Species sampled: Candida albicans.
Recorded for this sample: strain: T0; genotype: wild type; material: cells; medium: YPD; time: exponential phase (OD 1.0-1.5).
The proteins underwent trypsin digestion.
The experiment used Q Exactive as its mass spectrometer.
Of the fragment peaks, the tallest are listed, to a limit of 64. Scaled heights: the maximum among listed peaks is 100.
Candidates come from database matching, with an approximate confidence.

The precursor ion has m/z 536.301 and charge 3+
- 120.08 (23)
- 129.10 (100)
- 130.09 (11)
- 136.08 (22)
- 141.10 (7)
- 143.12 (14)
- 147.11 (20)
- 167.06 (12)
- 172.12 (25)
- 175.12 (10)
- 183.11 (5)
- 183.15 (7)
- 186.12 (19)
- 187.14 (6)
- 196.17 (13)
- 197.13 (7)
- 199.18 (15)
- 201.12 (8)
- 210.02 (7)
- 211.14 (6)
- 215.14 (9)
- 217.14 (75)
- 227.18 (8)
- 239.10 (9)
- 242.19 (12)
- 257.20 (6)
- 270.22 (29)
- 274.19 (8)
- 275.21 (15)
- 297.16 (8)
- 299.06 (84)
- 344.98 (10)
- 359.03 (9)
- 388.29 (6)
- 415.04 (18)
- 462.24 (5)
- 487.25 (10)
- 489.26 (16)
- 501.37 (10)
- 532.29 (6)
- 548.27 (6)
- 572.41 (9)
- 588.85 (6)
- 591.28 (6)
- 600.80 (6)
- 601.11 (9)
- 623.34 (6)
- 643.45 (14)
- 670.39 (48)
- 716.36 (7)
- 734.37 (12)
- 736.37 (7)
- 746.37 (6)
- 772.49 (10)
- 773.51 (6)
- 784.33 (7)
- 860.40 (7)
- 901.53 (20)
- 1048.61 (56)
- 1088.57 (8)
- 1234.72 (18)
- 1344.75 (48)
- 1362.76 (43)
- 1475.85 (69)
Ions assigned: 120.08 -> imm(F), 129.10 -> y1-H2O, 130.09 -> y1-NH3, 147.11 -> y1, 217.14 -> a2, 257.20 -> y2-H2O, 275.21 -> y2, 388.29 -> y3, 501.37 -> y4, 572.41 -> y5, 588.85 -> y10^2+, 643.45 -> y6, 772.49 -> y7, 901.53 -> y8, 1048.61 -> y9, 1344.75 -> y12-H2O, 1362.76 -> y12, 1475.85 -> y13
Plausible peptides: {"MLEGKFEEAALLKK": 0.99}
Mods: none; Elemental formula: C73H123N17O21S; Share of listed intensity explained: 48%; Cleavages seen: 12 of 13; Protein match: DNA sliding clamp PCNA (POL30, Q5AMN0); Protein positions: 1-14; Organism: Candida albicans